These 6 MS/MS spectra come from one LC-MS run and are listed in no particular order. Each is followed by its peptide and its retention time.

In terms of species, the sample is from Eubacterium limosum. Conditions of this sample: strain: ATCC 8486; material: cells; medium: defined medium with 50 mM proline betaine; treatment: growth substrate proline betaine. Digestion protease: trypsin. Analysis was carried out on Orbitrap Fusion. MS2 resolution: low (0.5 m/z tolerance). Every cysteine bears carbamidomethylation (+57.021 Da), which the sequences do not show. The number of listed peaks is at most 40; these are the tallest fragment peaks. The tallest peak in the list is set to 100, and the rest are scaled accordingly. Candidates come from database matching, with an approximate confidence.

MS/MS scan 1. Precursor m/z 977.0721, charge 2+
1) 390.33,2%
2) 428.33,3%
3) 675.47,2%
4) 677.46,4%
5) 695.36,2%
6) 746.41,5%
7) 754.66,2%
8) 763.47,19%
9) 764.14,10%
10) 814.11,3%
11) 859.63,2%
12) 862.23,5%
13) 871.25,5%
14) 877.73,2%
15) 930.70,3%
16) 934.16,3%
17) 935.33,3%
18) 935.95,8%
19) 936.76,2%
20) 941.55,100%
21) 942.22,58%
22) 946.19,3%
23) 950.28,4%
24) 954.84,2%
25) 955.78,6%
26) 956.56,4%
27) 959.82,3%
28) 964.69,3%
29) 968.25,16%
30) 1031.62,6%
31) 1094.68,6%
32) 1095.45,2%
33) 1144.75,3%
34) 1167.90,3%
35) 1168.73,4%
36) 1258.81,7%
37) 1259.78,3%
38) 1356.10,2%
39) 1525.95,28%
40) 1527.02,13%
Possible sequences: {"VIGGTPGLNLTAIATALGVSK": 0.99}
Fragment annotation: 1525.95 = y16 | 763.47 = y16^2 | 968.25 = precursor-H2O^2 | 1527.02 = y16 isotope | 1258.81 = y13 | 1094.68 = b12 | 1031.62 = y11 | 871.25 = y19^2 | 746.41 = y8 | 677.46 = b8-H2O | 1144.75 = y12 | 930.70 = y10 | 814.11 = y17^2 | 428.33 = b5 | 1259.78 = y13 isotope | 695.36 = b8 | 675.47 = y7 | 859.63 = y9 | 390.33 = y4
Eluted at 39.4 min

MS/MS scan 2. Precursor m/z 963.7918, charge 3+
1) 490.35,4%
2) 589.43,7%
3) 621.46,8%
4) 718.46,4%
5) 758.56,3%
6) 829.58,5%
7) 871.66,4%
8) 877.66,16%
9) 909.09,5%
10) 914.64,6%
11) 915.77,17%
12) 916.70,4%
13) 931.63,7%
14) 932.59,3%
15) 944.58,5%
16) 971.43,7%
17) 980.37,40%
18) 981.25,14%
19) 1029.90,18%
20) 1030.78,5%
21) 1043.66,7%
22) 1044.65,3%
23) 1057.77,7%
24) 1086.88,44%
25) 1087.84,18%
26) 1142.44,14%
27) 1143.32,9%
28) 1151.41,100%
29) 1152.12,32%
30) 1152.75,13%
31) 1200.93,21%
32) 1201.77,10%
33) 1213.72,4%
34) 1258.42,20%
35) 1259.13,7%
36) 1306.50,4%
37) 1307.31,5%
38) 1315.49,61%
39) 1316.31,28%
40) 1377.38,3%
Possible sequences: {"FINDVENVENEMLEGIVDAHPDYVK": 0.99}
Fragment annotation: 1151.41 = y20^2 | 1315.49 = y23^2 | 1086.88 = y19^2 | 980.37 = y17^2 | 1200.93 = y21^2 | 1258.42 = y22^2 | 1029.90 = y18^2 | 915.77 = y16^2 | 1142.44 = y20-H2O^2 | 621.46 = y5 | 1057.77 = b19-H2O^2 | 931.63 = b8 | 589.43 = b5 | 829.58 = y7 | 944.58 = y8 | 1213.72 = y11 | 718.46 = b6 | 490.35 = b4 | 758.56 = y6 | 932.59 = b8 isotope
Eluted at 38.0 min

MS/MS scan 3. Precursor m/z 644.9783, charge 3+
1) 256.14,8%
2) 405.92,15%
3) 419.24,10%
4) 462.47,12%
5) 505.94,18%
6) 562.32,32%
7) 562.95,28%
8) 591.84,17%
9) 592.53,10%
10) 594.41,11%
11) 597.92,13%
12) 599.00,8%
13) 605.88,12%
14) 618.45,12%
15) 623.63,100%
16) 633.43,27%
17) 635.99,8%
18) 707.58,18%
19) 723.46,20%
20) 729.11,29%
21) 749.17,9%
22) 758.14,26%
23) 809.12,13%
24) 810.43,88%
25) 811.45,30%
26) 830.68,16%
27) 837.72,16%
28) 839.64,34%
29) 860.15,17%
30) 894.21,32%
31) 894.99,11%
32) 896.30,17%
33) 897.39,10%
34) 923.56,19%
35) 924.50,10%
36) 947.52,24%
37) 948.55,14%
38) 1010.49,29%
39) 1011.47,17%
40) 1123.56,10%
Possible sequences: {"AAIYTGCCLLSENYGIK": 0.99}
Fragment annotation: 810.43 = y7 | 839.64 = y14^2 | 894.21 = b16^2 | 562.32 = b10^2 | 811.45 = y7 isotope | 1010.49 = b9 | 758.14 = y13^2 | 723.46 = y6 | 923.56 = y8 | 505.94 = b9^2 | 707.58 = y12^2 | 896.30 = y15^2 | 1011.47 = b9 isotope | 837.72 = b15^2 | 405.92 = y7^2 | 809.12 = b14^2 | 605.88 = b11^2 | 462.47 = y8^2 | 594.41 = y5 | 419.24 = b4 | 924.50 = y8 isotope | 1123.56 = b10 | 256.14 = b3
Eluted at 31.0 min

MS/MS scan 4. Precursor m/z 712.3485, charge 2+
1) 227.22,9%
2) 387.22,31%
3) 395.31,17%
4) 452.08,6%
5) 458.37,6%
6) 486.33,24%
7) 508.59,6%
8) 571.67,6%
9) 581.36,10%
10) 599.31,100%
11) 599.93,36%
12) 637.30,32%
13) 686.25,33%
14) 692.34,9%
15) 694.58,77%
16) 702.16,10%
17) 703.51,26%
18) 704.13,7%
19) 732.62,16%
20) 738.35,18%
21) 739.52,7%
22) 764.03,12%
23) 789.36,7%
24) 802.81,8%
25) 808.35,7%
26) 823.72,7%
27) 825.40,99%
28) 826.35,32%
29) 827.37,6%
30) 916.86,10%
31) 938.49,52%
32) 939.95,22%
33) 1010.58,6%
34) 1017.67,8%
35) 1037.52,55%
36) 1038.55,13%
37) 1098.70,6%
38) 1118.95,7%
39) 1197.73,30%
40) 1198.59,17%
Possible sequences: {"IICVLSTDDTMR": 0.99}
Fragment annotation: 599.31 = b5 or y10^2 | 825.40 = y7 | 1037.52 = y9 | 938.49 = y8 | 826.35 = y7 isotope | 637.30 = y5 | 387.22 = b3 | 1197.73 = y10 | 703.51 = precursor-H2O^2 | 486.33 = b4 | 738.35 = y6 | 1198.59 = y10 isotope | 1038.55 = y9 isotope | 581.36 = b5-H2O | 227.22 = b2 | 1017.67 = b9 | 739.52 = y6 isotope | 808.35 = y7-NH3 | 458.37 = a4
Eluted at 28.0 min

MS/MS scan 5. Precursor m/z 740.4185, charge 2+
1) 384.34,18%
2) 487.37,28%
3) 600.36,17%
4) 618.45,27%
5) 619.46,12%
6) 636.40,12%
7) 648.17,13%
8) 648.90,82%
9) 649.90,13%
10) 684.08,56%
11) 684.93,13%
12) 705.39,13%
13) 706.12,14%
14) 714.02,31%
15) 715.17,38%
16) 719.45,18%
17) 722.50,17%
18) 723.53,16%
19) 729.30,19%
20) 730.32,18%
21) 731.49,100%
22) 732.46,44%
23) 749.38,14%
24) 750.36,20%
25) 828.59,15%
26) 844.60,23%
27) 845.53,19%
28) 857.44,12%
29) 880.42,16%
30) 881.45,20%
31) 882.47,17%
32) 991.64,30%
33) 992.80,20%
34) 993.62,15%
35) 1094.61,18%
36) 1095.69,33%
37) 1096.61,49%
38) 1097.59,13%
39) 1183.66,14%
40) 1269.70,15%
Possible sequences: {"LPDYFILMGGLLK": 0.99}
Fragment annotation: 684.08 = y12^2 | 991.64 = y9 | 487.37 = y5 | 618.45 = y6 | 844.60 = y8 | 992.80 = y9 isotope | 600.36 = y6-H2O | 1269.70 = y11 | 749.38 = b6 | 636.40 = b5 | 619.46 = y6 isotope
Eluted at 41.0 min

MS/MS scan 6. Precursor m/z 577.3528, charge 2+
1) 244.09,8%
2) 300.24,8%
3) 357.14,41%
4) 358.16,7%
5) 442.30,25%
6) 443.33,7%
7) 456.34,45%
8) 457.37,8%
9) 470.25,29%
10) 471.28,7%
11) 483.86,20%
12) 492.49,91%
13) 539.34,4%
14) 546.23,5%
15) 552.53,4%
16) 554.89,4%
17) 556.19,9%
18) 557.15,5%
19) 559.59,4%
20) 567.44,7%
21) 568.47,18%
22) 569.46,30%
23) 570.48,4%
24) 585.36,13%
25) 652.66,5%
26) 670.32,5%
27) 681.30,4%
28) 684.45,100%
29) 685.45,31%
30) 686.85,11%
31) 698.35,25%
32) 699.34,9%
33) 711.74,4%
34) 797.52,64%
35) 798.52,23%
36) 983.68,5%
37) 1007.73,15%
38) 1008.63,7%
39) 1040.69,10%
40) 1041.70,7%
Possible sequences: {"LGWLDIPVLK": 0.99}
Fragment annotation: 684.45 = y6 | 492.49 = y8^2 | 797.52 = y7 | 456.34 = y4 | 357.14 = b3 | 685.45 = y6 isotope | 569.46 = y5 | 470.25 = b4 | 698.35 = b6 | 442.30 = a4 | 798.52 = y7 isotope | 568.47 = precursor-H2O^2 | 1007.73 = b9 | 585.36 = b5 | 1040.69 = y9 | 699.34 = b6 isotope | 457.37 = y4 isotope | 358.16 = b3 isotope | 471.28 = b4 isotope | 1008.63 = b9 isotope | 1041.70 = y9 isotope | 567.44 = b5-H2O | 670.32 = a6 | 983.68 = y8 | 570.48 = y5 isotope | 552.53 = y5-NH3
Eluted at 37.4 min